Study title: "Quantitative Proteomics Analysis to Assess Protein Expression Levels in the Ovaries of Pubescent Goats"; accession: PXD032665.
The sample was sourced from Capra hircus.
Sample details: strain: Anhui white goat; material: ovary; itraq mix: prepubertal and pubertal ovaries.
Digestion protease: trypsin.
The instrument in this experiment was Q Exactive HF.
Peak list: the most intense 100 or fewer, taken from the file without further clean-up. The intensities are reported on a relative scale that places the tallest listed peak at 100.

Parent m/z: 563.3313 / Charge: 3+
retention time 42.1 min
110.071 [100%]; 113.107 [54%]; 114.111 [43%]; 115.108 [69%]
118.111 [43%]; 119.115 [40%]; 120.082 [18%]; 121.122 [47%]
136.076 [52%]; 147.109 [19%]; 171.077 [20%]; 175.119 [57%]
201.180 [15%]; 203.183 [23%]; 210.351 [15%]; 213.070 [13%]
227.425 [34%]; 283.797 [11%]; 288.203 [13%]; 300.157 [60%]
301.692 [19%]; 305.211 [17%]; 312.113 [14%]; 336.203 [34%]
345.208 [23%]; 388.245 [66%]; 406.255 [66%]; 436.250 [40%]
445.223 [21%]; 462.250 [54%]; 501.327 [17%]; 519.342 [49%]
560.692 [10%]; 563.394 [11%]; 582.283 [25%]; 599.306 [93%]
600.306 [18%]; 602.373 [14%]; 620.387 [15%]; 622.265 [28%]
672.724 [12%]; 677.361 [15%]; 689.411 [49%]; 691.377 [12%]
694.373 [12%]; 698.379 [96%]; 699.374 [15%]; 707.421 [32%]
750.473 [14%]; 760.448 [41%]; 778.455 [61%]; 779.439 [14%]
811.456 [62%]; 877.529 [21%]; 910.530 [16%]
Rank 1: (+304.21)-TITSAVLVHC(+71.04)LR [90%]
Modifications: an iTRAQ 8-plex tag on the N-terminus and propionamide on C10
Monoisotopic mass: 1686.9758 Da
Matched intensity: 71%
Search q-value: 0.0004
Neutral mass: 1686.972 Da
Order not fixed by the main ion series: none
Peak annotations: 110.07 Imm-H, 113.11 reporter ion, 114.11 reporter ion, 115.11 reporter ion, 118.11 reporter ion, 119.12 reporter ion, 121.12 reporter ion, 175.12 y1, 288.20 y2, 300.16 y4(2+), 305.21 whole tag, 312.11 internal HC(+71.04), 406.26 b1, 445.22 y3-NH3, 462.25 y3, 501.33 b2-H2O, 519.34 b2, 582.28 y4-NH3, 599.31 y4, 600.31 y4+i, 602.37 b3-H2O, 620.39 b3, 689.41 b4-H2O, 698.38 y5, 707.42 b4, 760.45 b5-H2O, 778.46 b5, 811.46 y6, 877.53 b6, 910.53 y7